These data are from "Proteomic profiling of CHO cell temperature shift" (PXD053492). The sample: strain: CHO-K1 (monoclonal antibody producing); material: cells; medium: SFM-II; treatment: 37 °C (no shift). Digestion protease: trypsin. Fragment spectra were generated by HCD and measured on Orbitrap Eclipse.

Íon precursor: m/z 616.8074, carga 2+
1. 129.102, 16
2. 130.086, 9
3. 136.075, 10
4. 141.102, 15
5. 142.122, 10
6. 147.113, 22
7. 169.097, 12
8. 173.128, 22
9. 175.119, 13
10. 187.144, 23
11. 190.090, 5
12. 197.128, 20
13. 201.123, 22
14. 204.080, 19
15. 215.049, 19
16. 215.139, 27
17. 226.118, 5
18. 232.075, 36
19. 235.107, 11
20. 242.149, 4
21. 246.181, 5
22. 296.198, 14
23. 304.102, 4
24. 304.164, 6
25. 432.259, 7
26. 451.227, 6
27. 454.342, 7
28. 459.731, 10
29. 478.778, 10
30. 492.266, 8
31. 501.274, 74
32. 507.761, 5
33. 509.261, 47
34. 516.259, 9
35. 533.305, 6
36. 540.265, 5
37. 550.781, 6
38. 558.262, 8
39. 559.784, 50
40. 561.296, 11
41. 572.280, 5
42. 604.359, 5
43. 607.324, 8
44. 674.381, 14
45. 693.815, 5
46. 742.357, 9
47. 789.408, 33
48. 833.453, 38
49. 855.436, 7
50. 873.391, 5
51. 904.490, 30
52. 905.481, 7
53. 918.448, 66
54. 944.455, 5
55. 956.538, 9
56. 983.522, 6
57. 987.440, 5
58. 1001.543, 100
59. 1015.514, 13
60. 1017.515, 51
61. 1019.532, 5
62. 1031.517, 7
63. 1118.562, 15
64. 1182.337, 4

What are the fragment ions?
| m/z | ion |
|---|---|
| 129.10 | y1-18 |
| 130.09 | y1-17 |
| 147.11 | y1 |
| 204.08 | a2 |
| 226.12 | internal PAG |
| 232.08 | b2 |
| 492.27 | y10-18(2+) |
| 501.27 | y10(2+) |
| 533.31 | y4 |
| 572.28 | y11-18(2+) |
| 833.45 | y8 |
| 904.49 | y9 |
| 1001.54 | y10 |

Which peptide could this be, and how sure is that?
#1 AC[+57.0215]PAGTAAC[+57.0215]LLK [99%]

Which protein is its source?
Cation-independent mannose-6-phosphate receptor (Igf2r, A0A8C2MX50), residues 227 to 238; it is shared, with other genes numbering 1.

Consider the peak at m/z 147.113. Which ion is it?
The peak at m/z 147.113 is the ion y1, which here means the last residue (K), charge 1+.